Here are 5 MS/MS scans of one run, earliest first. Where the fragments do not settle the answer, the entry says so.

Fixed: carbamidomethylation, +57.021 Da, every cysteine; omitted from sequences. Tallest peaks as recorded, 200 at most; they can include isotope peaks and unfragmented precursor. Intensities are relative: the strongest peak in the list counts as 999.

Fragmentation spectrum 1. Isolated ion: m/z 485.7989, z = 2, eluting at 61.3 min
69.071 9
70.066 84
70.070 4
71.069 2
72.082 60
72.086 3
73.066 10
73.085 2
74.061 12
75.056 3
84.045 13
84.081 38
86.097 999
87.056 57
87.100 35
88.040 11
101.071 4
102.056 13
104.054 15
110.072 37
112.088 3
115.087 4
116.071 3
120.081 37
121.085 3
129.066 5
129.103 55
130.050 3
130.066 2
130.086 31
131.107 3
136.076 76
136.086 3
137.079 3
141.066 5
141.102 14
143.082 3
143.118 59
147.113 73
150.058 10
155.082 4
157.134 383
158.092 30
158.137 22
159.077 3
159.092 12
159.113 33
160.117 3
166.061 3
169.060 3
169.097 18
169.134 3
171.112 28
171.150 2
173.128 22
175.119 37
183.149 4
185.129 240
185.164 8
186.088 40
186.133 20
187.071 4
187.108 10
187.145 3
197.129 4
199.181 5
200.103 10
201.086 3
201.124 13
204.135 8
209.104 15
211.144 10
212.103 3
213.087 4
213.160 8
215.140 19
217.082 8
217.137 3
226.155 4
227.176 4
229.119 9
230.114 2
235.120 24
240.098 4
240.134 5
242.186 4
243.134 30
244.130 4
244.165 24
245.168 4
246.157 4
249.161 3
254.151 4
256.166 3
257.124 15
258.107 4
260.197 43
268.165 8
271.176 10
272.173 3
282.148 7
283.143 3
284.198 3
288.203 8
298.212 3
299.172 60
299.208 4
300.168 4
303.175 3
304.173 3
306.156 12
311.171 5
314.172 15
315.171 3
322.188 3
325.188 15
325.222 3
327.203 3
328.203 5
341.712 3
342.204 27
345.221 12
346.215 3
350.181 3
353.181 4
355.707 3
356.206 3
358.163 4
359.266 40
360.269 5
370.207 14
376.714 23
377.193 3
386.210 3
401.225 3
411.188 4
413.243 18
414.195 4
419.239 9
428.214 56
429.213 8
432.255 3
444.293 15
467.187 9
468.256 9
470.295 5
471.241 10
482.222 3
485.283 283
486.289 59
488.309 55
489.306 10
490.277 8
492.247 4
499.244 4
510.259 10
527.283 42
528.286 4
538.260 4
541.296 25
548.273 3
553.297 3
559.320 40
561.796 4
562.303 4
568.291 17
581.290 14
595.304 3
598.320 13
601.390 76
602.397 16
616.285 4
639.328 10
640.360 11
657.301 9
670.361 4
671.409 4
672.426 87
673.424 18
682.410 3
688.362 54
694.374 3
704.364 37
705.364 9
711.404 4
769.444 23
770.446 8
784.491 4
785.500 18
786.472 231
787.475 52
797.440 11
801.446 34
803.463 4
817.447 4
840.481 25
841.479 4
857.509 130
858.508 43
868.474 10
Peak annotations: none made
Possible sequences: no reliable match

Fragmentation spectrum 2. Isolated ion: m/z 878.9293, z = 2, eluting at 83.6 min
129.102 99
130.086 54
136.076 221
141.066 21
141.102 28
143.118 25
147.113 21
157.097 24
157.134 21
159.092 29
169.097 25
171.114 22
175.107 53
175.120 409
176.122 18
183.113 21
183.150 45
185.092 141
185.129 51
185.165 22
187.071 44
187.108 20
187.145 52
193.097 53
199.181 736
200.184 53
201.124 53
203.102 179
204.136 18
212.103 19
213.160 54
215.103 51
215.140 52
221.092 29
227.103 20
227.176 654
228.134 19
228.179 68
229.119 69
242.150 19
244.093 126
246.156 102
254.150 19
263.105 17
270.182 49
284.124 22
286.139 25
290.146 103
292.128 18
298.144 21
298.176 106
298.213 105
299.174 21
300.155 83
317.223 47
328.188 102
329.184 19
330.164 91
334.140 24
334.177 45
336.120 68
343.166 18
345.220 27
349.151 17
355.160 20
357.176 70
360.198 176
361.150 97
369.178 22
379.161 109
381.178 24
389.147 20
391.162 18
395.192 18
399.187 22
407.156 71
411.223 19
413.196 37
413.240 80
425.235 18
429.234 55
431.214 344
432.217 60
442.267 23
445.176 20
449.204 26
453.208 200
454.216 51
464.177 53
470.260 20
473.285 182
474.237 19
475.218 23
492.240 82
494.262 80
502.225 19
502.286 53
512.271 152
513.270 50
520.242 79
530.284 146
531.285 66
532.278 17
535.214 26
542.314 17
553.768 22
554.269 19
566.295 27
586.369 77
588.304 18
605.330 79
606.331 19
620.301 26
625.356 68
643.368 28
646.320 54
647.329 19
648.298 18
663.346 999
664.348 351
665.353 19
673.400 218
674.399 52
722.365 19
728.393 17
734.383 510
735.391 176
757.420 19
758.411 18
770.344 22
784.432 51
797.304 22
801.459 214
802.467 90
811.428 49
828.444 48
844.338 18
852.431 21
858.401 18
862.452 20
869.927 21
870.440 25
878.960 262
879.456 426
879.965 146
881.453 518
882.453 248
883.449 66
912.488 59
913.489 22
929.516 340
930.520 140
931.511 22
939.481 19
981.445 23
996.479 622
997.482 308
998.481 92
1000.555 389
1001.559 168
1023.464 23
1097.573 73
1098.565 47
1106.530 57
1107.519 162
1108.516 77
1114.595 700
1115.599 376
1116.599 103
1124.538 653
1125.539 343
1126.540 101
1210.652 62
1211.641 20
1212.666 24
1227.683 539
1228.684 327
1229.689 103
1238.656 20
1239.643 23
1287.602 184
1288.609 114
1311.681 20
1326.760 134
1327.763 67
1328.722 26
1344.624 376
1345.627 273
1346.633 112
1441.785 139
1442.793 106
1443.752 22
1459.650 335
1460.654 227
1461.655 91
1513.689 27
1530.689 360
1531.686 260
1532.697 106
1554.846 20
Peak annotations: none made
Possible sequences: no reliable match

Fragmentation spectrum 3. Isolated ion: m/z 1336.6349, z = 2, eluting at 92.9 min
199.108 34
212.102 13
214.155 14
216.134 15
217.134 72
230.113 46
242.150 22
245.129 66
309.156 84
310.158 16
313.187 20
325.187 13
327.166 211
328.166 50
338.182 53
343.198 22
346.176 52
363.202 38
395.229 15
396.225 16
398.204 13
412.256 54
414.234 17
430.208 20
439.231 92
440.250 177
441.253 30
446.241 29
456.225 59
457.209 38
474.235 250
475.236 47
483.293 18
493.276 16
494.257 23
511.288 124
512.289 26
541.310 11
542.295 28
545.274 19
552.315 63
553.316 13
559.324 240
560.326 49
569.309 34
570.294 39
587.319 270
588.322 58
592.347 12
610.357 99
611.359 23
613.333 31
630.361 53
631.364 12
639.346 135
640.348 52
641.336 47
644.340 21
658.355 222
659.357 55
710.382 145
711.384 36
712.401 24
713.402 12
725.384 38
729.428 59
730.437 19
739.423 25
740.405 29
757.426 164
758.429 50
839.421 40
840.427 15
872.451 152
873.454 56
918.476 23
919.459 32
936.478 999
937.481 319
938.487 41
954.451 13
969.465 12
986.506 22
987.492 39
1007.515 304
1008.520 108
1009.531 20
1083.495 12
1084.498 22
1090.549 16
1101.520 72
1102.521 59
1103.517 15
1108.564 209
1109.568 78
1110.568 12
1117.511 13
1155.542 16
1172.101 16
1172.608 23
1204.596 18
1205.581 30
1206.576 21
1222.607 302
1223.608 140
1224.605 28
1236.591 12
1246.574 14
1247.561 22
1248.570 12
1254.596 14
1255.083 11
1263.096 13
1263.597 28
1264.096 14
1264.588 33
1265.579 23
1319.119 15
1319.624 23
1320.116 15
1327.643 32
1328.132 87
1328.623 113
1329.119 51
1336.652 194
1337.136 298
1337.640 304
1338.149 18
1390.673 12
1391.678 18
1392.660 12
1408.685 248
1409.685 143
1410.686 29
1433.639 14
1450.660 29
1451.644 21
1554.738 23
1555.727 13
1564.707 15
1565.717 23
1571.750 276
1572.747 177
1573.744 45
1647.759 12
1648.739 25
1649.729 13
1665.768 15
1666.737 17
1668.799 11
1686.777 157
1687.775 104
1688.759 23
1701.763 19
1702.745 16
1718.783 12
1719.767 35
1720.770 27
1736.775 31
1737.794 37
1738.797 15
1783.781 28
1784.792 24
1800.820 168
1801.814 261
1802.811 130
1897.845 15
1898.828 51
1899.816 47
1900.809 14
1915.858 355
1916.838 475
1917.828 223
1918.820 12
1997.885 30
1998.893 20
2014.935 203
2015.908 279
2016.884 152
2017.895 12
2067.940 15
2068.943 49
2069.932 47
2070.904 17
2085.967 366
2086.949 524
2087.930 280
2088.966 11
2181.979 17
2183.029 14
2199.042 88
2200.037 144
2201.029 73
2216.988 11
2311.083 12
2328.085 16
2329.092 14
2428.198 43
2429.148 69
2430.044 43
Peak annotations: none made
Possible sequences: no confident match

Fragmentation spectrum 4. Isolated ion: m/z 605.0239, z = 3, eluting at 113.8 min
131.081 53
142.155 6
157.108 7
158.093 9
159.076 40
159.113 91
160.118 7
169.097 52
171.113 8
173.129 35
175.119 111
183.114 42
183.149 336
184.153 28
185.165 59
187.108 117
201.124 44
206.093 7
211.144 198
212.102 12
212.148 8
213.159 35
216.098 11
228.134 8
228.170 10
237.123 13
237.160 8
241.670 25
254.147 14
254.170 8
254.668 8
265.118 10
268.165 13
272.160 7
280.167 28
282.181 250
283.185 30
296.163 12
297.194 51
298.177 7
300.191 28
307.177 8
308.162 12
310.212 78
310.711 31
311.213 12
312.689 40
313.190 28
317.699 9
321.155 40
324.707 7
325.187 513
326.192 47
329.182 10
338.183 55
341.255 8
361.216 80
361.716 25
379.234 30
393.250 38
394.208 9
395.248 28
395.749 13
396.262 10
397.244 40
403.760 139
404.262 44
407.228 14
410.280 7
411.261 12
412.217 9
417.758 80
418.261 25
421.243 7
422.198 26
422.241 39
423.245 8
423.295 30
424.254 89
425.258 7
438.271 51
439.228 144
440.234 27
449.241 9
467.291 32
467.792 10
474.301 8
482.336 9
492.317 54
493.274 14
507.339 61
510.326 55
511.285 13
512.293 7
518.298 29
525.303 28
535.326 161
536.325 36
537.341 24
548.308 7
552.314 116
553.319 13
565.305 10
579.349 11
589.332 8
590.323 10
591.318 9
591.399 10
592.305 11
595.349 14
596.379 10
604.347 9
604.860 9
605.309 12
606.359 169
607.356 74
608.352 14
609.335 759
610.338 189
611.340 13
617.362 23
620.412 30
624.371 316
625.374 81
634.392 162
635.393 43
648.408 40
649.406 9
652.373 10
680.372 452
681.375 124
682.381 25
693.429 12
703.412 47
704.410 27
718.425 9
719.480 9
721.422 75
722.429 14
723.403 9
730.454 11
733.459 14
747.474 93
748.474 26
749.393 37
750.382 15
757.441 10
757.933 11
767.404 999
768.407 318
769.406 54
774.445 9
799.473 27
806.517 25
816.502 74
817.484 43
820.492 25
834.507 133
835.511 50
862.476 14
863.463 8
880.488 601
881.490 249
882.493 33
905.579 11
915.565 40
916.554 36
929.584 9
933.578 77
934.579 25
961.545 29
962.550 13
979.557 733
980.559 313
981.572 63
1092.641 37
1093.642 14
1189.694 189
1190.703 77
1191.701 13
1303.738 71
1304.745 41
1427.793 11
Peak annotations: none made
Possible sequences: unassigned

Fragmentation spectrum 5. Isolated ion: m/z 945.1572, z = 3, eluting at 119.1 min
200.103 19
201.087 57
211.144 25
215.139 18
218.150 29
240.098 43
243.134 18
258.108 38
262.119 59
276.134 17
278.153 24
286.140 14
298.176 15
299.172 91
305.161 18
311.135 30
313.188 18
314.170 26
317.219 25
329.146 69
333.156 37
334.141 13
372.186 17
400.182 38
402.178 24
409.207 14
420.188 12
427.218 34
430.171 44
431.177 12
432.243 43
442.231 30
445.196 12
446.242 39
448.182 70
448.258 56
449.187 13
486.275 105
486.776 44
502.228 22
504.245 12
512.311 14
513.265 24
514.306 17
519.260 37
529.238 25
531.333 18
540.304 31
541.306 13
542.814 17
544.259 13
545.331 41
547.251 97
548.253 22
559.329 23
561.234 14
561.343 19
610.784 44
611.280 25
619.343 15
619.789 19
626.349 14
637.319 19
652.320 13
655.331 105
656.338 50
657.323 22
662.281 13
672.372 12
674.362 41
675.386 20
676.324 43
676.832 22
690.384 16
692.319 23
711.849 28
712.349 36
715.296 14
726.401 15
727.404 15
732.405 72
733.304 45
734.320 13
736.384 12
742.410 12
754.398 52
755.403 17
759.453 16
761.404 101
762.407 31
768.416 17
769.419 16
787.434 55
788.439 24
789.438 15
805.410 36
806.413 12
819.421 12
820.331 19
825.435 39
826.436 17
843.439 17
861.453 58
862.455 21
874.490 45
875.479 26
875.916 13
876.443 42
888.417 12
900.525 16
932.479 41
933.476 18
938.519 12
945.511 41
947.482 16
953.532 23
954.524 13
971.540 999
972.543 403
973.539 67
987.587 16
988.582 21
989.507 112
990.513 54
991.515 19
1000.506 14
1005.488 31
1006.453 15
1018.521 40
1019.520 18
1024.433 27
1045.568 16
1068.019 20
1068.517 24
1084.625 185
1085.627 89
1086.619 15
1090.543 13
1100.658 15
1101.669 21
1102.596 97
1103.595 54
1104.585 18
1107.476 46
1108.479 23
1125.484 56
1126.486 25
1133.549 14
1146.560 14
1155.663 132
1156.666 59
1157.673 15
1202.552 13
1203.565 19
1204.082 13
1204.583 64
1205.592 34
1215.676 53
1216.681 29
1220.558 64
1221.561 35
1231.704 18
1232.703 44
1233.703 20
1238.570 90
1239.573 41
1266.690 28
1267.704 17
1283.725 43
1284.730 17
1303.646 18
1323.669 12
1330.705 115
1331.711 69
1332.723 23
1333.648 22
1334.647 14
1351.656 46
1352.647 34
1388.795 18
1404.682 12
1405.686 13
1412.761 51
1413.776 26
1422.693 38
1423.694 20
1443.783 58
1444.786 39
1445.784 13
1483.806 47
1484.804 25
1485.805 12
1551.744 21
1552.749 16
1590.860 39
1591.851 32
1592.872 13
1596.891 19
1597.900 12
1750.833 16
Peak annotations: none made
Possible sequences: no reliable match

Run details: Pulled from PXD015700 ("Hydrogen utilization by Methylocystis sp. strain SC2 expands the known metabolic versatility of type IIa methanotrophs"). Sample organism: Methylocystis hydrogenophila. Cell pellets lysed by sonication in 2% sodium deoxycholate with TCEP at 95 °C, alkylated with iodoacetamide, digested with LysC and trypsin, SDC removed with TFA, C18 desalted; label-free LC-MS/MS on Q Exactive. Recorded for this sample: strain: SC2; material: cells. Protein cleavage by trypsin. Run on Q Exactive.